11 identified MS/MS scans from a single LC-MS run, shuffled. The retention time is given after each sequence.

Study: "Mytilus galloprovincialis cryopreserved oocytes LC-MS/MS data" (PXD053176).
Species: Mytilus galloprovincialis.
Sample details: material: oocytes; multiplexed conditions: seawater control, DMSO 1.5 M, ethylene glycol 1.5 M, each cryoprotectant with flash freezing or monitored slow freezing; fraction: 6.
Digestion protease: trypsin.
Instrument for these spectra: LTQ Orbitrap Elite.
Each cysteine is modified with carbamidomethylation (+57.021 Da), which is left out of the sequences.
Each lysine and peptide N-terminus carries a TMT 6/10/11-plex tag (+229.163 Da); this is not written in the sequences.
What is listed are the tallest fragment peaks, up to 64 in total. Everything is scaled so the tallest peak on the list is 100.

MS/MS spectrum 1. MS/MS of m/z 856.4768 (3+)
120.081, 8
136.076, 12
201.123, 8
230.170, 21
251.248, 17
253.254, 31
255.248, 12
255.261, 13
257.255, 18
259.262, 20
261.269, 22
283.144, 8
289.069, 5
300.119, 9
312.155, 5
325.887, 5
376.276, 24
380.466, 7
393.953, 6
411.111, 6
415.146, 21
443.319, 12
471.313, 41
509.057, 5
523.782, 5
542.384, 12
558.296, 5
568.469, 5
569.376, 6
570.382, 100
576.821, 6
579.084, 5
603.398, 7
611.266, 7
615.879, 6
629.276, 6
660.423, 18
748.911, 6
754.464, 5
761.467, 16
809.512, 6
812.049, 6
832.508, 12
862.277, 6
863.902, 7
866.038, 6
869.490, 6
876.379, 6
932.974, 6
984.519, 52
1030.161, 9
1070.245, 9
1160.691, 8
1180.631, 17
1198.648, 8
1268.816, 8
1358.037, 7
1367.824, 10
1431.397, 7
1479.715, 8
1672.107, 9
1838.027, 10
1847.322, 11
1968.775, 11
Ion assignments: imm F 120.08; imm Y 136.08; int TV 201.12; intact tag 230.17; int PSD 300.12; y1 376.28; int PSDD 415.15; a3 443.32; b3 471.31; a4 542.38; b4 570.38; y3 603.40; int PSDDIT 629.28; y4 660.42; b6 754.46; y5 761.47; y6 832.51; b7 869.49; b8 984.52; b10-H2O 1180.63; b10 1198.65
Assignment: AGLVPSDDITVFYQATGNLK (0.99)
tR = 173.0 min

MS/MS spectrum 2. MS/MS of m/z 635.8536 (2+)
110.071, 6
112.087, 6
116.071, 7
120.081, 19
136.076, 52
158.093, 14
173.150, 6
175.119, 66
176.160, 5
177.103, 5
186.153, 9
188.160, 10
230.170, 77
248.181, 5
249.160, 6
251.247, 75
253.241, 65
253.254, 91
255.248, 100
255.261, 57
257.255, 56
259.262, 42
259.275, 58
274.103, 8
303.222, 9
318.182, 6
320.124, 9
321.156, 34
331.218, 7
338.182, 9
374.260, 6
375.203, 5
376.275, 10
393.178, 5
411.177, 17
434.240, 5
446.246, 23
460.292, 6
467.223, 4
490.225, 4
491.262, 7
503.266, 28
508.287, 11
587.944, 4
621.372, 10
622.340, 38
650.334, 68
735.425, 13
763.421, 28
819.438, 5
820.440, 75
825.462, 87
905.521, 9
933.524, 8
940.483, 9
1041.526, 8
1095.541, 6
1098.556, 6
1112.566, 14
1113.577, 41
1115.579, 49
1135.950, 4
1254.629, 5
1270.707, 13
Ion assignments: imm R-NH3 112.09; imm F 120.08; imm Y 136.08; y1-NH3 158.09; y1 175.12; intact tag 230.17; a1 303.22; int GFL 318.18; int DGF 320.12; y2-NH3 321.16; b1 331.22; y2 338.18; int GFLG 375.20; y3-NH3 434.24; b2 446.25; y4-NH3 491.26; b3 503.27; y4 508.29; y5 621.37; a4 622.34; b4 650.33; a5 735.43; b5 763.42; b6 820.44; y7 825.46; b7 933.52; y8 940.48; precursor 1270.71
Assignment: TDGFLGLYR (0.99)
tR = 129.8 min

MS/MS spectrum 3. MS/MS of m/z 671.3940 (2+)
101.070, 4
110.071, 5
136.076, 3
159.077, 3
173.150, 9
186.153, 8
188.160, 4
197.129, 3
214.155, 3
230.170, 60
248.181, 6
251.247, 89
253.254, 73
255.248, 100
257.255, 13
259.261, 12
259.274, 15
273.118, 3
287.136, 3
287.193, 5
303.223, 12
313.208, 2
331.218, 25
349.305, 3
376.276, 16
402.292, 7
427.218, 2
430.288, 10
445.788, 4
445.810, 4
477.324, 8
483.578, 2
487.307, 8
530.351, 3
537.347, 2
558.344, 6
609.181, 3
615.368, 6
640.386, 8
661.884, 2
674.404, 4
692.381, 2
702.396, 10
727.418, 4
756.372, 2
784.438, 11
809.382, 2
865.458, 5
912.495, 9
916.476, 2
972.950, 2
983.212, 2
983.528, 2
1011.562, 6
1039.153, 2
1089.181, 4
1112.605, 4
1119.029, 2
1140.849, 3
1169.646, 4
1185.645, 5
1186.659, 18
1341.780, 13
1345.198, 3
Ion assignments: imm Y 136.08; intact tag 230.17; int GAGS 273.12; a1 303.22; b1 331.22; y1 376.28; a2 402.29; b2 430.29; y2 477.32; b3 487.31; a4 530.35; b4 558.34; b5 615.37; y3 640.39; a6 674.40; b6 702.40; y4 727.42; y5 784.44; b7 865.46; y7 912.50; y8 1011.56; precursor 1341.78
Assignment: TVGAGSYTK (0.99)
tR = 74.0 min

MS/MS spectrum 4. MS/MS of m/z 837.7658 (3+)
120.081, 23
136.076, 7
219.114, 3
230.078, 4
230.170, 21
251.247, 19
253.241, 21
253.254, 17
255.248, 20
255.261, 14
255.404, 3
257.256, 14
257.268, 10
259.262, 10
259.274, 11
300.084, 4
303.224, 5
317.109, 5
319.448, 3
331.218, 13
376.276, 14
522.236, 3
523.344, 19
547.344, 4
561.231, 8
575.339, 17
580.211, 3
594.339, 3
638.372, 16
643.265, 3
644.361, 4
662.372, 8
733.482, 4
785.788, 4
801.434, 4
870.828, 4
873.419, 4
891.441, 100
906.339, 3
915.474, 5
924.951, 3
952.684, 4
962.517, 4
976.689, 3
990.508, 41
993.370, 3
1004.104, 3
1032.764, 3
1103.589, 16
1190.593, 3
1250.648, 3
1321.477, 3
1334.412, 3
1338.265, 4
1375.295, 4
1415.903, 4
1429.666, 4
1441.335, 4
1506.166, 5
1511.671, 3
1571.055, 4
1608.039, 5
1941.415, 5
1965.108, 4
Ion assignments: imm F 120.08; imm Y 136.08; int FA 219.11; int ND 230.08; intact tag 230.17; a1 303.22; int SND 317.11; b1 331.22; y1 376.28; y2 523.34; a3 547.34; int PFSND 561.23; b3 575.34; y3 638.37; b4-H2O 644.36; b4 662.37; y4 801.43; b6 891.44; y5 915.47; a7 962.52; b7 990.51; b8 1103.59; y8 1190.59
Assignment: TPFSNDVIFATSSNYDFK (0.99)
tR = 164.6 min

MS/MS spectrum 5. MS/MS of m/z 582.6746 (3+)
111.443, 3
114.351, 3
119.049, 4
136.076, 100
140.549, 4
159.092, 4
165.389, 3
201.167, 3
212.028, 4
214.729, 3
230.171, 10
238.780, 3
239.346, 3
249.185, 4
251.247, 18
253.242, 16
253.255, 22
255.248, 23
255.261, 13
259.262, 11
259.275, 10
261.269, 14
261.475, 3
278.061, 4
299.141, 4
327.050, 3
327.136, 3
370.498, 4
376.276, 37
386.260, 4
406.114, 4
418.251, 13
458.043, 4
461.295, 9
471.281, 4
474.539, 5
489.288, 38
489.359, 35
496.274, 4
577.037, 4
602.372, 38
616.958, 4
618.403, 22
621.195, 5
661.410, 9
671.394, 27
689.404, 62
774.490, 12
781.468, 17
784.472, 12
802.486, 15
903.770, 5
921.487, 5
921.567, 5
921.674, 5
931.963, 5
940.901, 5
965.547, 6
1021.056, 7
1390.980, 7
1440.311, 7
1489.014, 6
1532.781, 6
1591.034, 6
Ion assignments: imm Y 136.08; intact tag 230.17; int YY-CO 299.14; int YY 327.14; y1 376.28; b2 418.25; a3 461.30; b3-H2O 471.28; b3 489.29; y2 489.36; b4 602.37; y3 618.40; a5 661.41; b5-H2O 671.39; b5 689.40; a6 774.49; y4 781.47; b6-H2O 784.47; b6 802.49; b7 965.55
Assignment: STAISLYYELK (0.99)
tR = 147.6 min

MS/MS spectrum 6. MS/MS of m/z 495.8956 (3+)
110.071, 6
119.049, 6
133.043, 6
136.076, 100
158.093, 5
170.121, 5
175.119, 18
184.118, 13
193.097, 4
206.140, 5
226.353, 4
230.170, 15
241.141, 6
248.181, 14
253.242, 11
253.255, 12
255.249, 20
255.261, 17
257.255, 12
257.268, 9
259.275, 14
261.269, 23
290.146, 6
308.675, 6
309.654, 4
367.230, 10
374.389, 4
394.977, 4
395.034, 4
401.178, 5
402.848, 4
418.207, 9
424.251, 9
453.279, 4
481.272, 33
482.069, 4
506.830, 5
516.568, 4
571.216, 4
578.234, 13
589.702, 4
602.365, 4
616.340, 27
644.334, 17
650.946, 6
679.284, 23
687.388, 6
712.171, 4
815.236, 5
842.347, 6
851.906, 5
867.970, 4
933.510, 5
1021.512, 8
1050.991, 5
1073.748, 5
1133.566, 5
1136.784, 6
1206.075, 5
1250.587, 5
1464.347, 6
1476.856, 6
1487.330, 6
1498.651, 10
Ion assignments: imm H 110.07; imm C(cam) 133.04; imm Y 136.08; y1-NH3 158.09; y1 175.12; intact tag 230.17; b2^2 241.14; y2 290.15; a2 453.28; b2 481.27; a3 616.34; b3 644.33; y5 679.28; y6 842.35
Assignment: NHYYQCTDR (0.90); or HNYYQCTDR (0.05)
The order of two neighbouring residues is in doubt.
tR = 40.8 min

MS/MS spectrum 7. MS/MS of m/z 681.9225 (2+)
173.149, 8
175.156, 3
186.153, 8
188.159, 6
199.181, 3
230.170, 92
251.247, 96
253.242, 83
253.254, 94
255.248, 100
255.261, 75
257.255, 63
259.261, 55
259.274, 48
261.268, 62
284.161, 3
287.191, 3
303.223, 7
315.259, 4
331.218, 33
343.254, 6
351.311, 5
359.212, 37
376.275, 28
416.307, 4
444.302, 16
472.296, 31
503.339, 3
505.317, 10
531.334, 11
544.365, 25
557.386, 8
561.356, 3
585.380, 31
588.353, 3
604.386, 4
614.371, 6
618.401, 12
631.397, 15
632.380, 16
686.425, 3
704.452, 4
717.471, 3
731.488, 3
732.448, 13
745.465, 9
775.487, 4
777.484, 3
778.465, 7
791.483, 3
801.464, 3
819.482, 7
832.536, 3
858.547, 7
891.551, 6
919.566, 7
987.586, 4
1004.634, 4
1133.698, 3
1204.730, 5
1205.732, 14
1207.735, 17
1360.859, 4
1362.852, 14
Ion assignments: intact tag 230.17; a1 331.22; b1 359.21; y1 376.28; a2 444.30; b2 472.30; y3 544.37; a3 557.39; b3 585.38; y4-NH3 614.37; y4 631.40; a4 704.45; b4 732.45; y5 778.47; a5 791.48; b5-H2O 801.46; b5 819.48; y6 891.55; y7 1004.63
Assignment: ELLFSPAK (0.99)
Probably co-isolated: TLSTILEK, 2+, precursor 681.94. Ions: y2 505.32; b3 531.33; y3 618.40; b4 632.38; y4 731.49; b5 745.47; y5 832.54; b6 858.55; y6 919.57; b7 987.59
tR = 124.6 min

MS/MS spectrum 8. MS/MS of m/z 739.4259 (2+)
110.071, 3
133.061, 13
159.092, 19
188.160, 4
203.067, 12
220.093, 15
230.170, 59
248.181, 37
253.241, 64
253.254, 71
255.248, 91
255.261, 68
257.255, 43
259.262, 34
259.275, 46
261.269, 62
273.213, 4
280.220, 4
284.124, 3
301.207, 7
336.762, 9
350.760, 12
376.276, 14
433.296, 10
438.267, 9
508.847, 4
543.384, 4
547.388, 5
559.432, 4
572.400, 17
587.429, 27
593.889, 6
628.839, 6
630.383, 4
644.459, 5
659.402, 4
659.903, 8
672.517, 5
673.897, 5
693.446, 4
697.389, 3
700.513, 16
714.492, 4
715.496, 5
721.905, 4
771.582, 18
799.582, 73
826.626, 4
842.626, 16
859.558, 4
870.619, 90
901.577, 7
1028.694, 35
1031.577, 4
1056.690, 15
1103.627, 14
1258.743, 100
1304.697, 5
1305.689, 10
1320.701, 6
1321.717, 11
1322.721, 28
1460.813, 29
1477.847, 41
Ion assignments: y1 133.06; imm W 159.09; y2-NH3 203.07; y2 220.09; intact tag 230.17; a1 559.43; b1 587.43; a2 672.52; b2 700.51; a3 771.58; b3 799.58; a4 842.63; b4 870.62; b5 1056.69; precursor 1477.85
Assignment: KIVAWSDSN (0.99)
tR = 105.5 min

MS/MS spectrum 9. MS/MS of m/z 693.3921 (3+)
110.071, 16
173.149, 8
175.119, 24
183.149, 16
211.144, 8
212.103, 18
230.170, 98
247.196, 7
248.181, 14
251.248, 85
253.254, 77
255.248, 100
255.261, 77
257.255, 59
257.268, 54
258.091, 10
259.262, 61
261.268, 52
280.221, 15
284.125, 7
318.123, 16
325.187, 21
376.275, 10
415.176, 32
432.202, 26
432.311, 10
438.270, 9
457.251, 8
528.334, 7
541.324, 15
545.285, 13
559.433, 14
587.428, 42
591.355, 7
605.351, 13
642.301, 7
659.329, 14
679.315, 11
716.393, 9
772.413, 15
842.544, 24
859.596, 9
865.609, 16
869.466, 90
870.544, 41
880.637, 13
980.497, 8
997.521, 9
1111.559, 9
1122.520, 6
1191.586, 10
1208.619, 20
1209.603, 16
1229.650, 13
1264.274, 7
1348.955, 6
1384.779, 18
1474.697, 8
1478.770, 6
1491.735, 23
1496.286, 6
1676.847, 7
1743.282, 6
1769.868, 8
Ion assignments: y1 175.12; intact tag 230.17; int PGE 284.13; y2-NH3 318.12; int PLN 325.19; y3-NH3 415.18; y3 432.20; int PLNL 438.27; b6^2 541.32; y4 545.29; a1 559.43; b1 587.43; b7^2 605.35; y5-NH3 642.30; y5 659.33; y6 772.41; a4 842.54; y7 869.47; b4 870.54; y8-NH3 980.50; y8 997.52; y9 1111.56; y10-NH3 1191.59; y10 1208.62; y13-NH3 1474.70; y13 1491.74
Assignment: KPGEPNQPLNLPCR (0.99)
tR = 87.6 min

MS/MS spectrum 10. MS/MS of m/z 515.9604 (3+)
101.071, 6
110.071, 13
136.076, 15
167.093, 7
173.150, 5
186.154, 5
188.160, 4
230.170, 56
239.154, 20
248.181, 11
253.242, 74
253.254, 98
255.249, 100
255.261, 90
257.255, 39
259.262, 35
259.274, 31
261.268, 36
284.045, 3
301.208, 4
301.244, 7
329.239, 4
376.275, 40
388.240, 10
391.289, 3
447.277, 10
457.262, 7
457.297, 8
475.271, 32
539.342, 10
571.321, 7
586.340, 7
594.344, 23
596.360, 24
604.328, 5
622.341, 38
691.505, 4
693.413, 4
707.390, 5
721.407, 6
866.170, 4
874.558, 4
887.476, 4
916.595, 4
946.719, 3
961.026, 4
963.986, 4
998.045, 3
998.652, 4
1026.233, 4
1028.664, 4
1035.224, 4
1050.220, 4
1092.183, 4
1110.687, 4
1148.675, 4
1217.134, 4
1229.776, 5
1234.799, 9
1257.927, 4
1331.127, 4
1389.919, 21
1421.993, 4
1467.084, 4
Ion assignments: imm Q 101.07; imm Y 136.08; intact tag 230.17; b1 301.21; y1 376.28; b2 388.24; a3 447.28; b3-H2O 457.26; b3 475.27; y2 539.34; a4 594.34; y3 596.36; b4-H2O 604.33; b4 622.34; a5 693.41; y4-NH3 707.39; b5 721.41
Assignment: ASSFVTQGYK (0.99)
tR = 98.7 min

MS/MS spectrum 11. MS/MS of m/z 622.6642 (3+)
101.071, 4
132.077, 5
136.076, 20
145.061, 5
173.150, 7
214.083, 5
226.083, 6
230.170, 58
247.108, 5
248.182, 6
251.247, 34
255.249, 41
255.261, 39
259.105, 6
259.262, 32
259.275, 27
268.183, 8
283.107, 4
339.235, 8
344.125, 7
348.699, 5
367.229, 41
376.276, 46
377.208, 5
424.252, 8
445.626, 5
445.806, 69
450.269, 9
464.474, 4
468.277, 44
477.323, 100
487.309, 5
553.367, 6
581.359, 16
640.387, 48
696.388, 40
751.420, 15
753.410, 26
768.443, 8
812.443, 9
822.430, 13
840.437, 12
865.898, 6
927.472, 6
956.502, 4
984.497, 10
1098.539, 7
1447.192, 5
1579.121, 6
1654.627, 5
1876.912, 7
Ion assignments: imm Q 101.07; imm Y 136.08; int GS 145.06; intact tag 230.17; int SGN 259.11; a1 339.24; b4^2 348.70; b1 367.23; y1 376.28; b5^2 377.21; b2-H2O 450.27; b2 468.28; y2 477.32; a3 553.37; b3 581.36; y3 640.39; b4 696.39; y4-NH3 751.42; b5 753.41; y4 768.44; a6 812.44; b6-H2O 822.43; b6 840.44; b7 927.47; a8 956.50; b8 984.50; b9 1098.54
Assignment: HTIDGSSGNQYTK (0.99)
tR = 60.5 min